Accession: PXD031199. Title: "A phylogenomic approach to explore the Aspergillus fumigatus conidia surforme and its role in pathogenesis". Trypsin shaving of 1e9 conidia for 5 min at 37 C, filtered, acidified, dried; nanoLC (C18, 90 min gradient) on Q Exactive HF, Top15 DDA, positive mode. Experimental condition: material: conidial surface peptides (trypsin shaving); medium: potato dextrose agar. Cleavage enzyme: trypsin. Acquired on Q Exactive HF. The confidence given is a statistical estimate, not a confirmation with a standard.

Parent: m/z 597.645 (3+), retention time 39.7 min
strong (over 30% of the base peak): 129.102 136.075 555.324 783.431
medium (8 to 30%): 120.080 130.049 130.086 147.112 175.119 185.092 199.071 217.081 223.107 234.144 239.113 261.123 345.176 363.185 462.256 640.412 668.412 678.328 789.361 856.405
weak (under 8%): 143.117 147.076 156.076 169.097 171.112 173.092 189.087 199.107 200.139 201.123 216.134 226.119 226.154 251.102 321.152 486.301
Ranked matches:
- LREVGIDTTQSEVESK | firm
Molecular formula: C74H127N21O30; Calculated monoisotopic mass: 1789.9058 Da; Matched intensity: 54%
Peak assignments:
m/z 129.102: y(1)-H2O
m/z 130.086: y(1)-NH3
m/z 147.112: y(1)
m/z 173.092: y(3)-H2O++
m/z 216.134: y(2)-H2O
m/z 234.144: y(2)
m/z 345.176: y(3)-H2O
m/z 363.185: y(3)
m/z 462.256: y(4)
m/z 555.324: b(5)
m/z 640.412: a(6)
m/z 668.412: b(6)
m/z 678.328: y(6)
m/z 783.431: b(7)
m/z 789.361: y(7)-NH3